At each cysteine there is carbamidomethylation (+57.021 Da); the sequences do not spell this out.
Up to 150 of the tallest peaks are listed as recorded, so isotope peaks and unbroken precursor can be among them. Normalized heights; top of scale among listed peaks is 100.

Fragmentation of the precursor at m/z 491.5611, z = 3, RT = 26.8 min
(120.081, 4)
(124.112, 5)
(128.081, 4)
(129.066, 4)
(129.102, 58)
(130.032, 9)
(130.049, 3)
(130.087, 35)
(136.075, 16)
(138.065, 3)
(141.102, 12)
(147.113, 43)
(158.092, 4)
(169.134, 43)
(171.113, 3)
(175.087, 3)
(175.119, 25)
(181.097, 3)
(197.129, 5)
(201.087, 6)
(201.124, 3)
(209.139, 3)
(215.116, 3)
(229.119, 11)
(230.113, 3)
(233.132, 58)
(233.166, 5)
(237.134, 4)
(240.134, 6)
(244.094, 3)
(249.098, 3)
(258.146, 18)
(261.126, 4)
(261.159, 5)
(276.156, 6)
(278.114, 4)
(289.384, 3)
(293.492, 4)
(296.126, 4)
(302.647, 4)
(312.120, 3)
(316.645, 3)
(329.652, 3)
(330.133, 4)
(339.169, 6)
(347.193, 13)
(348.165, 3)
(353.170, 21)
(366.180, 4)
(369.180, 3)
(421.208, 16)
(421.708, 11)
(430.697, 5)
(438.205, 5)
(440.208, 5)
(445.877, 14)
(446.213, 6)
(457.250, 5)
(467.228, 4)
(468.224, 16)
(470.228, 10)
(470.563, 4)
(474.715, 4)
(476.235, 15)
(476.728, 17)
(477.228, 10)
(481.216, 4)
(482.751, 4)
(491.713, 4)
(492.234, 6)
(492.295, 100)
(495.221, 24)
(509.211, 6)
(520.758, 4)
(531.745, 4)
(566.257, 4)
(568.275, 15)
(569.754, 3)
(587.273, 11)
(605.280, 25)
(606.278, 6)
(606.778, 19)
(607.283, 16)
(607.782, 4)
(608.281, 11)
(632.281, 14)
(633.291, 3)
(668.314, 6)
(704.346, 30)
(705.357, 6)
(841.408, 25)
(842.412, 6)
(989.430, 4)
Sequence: M(ox)LGDAQHVEEAEK, 99%
PTMs: oxidation on M1
Elemental formula: C60H97N17O24S
Calculated mass: 1471.6613 Da
Explained intensity: 55%
Bond coverage: 9 of 12
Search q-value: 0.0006
Precursor neutral mass: 1471.661 Da
Cleavage: one end was not made by the enzyme
Stretches of unproven order: M1-L2, G3-D4, A5-Q6
Peak assignments:
129.10 → y1-H2O+
130.09 → y1-NH3+
147.11 → y1+
171.11 → int LG
197.13 → b2-CH4SO+
201.09 → int EA
201.12 → int VE-CO
209.14 → int HV-CO
229.12 → int VE
233.13 → a2+
237.13 → int HV
244.09 → int GDA
258.15 → y2-H2O+
261.13 → b2+
276.16 → y2+
312.12 → int EEA-H2O
330.13 → int EEA
347.19 → y3+
348.17 → int HVE-H2O
366.18 → int HVE
369.18 → b4-CH4SO+
421.21 → y7++
421.71 → y7++ isotope
470.23 → precursor-CH4SO+++
470.56 → precursor-CH4SO+++ isotope
476.24 → y4+
476.73 → y8-NH3++
477.23 → y8-NH3++ isotope
495.22 → int HVEE
520.76 → y9++
568.28 → b6-CH4SO+
569.75 → y10-NH3++
587.27 → y5-H2O+
605.28 → y5+
606.78 → y11++
607.28 → y11++ isotope
607.78 → y11++ 2nd isotope
704.35 → y6+
841.41 → y7+
842.41 → y7+ isotope

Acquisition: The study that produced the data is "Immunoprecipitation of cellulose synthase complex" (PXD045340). Species: Arabidopsis thaliana. Sample details: material: seedlings; genotype: expressing LTi6b-GFP; treatment: control bait LTi6b-GFP; time: 10 days old; extract: GFP-Trap immunoprecipitation, on-bead trypsin digest. The digestion used trypsin. Instrument used: Q Exactive. Fragmentation used: HCD.